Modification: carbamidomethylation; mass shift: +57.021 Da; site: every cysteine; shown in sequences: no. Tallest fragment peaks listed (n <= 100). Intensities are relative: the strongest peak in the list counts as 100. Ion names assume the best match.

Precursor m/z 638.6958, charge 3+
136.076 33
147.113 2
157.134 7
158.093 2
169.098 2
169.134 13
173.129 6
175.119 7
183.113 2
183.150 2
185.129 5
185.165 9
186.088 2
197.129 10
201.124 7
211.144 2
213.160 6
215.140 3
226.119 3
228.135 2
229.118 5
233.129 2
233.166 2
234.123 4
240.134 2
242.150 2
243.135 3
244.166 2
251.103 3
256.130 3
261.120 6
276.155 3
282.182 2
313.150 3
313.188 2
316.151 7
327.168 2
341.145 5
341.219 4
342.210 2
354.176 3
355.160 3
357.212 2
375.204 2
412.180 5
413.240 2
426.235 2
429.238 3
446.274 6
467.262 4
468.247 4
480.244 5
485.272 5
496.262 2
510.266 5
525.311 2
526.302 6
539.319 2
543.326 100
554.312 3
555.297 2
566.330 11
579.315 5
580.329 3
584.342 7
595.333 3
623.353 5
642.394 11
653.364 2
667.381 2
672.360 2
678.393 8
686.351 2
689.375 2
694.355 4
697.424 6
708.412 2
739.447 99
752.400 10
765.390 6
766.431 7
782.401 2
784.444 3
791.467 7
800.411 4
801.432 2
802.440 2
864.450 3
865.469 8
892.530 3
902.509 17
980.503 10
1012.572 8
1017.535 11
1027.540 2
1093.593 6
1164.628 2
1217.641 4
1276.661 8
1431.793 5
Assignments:
immonium Y: 136.076
internal AI-CO: 157.134
y1-NH3: 158.093
internal PV-CO: 169.134
internal LS-CO: 173.129
y1: 175.119
internal LS-H2O: 183.113
internal AI: 185.129
a2: 185.165
internal QG: 186.088
internal PV: 197.129
internal LS: 201.124
b2: 213.160
internal VQ: 228.135
internal LD: 229.118
internal PSA: 256.130
y6-NH3^2: 313.188
internal SLD: 316.151
b3: 341.219
y3-NH3: 342.210
internal GSVL: 357.212
internal LSLD: 429.238
y4: 446.274
b5-H2O: 467.262
b5-NH3: 468.247
b5: 485.272
y5-H2O: 525.311
y5-NH3: 526.302
y5: 543.326
b6-H2O: 566.330
b6: 584.342
y6: 642.394
b7: 697.424
y7: 739.447
y8: 902.509
b10: 1012.572
y9: 1017.535
y11: 1217.641
Candidate: LVQGSVLSLDYPVPSAIR (almost certain)
Mods: none
Cleavages seen: 12 of 17

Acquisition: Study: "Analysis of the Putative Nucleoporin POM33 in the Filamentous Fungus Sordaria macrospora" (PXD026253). The analysed material came from Sordaria macrospora. Experimental condition: material: mycelium; medium: biomalt maize medium (BMM), liquid; time: 3 days growth; extract: anti-TagRFP-T pulldown, in-gel tryptic digest. Proteins were subjected to digestion with trypsin. These spectra were measured on Q Exactive HF. The software merged each recognised isotope cluster into one peak at charge 1.